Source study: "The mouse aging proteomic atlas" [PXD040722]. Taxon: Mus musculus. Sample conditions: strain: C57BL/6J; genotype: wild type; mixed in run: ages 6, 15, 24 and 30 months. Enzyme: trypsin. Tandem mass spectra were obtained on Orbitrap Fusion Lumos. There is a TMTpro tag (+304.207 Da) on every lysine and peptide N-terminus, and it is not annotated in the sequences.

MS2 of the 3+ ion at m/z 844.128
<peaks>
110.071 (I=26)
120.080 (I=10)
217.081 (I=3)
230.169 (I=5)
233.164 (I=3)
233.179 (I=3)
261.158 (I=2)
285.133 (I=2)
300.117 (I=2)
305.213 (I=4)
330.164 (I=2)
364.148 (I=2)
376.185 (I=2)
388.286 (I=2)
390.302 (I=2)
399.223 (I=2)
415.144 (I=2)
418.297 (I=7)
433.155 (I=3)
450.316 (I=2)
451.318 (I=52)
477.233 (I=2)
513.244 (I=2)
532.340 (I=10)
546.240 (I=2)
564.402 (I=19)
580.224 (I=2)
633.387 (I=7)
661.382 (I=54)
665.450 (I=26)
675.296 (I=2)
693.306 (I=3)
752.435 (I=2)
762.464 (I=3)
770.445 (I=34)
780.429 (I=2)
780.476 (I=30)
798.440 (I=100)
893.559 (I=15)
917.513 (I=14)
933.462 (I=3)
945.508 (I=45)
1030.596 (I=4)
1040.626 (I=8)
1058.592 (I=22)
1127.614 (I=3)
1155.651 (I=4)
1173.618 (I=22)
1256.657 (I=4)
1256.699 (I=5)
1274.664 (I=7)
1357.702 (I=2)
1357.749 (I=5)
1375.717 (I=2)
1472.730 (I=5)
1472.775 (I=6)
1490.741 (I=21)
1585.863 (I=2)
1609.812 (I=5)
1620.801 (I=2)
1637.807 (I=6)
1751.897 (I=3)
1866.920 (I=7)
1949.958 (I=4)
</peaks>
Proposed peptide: LNEHFLN[Deamidated]TTDFLDTIK
Match probability: 99%
Elemental formula: C103[13C]14H182N22[15N]4O35 | Calculated monoisotopic mass: 2529.3612 Da | Share of listed intensity explained: 93% | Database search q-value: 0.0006 | Source protein: Isocitrate dehydrogenase [NADP], mitochondrial (Idh2, P54071)
Ion assignments:
ion	m/z
immonium H	110.071
immonium F	120.080
N[Deamidated]T internal	217.081
FL-28 internal	233.164
FL internal	261.158
HF internal	285.133
tag ion	305.213
LN[Deamidated]T internal	330.164
TDF internal	364.148
FLN[Deamidated] internal	376.185
a1	390.302
b1	418.297
N[Deamidated]TTD internal	433.155
y1	451.318
FLN[Deamidated]T internal	477.233
HFLN[Deamidated] internal	513.244
b2	532.340
y2	564.402
a3	633.387
b3	661.382
y3	665.450
y4-18	762.464
a4	770.445
b4-18	780.429
y4	780.476
b4	798.440
y5	893.559
a5	917.513
b13(2+)	933.462
b5	945.508
a6	1030.596
y6	1040.626
b6	1058.592
y7	1155.651
b7	1173.618
b8-18	1256.657
y8	1256.699
b8	1274.664
b9-18	1357.702
y9	1357.749
b9	1375.717
b10-18	1472.730
y10	1472.775
b10	1490.741
y11	1585.863
a11	1609.812
b11	1637.807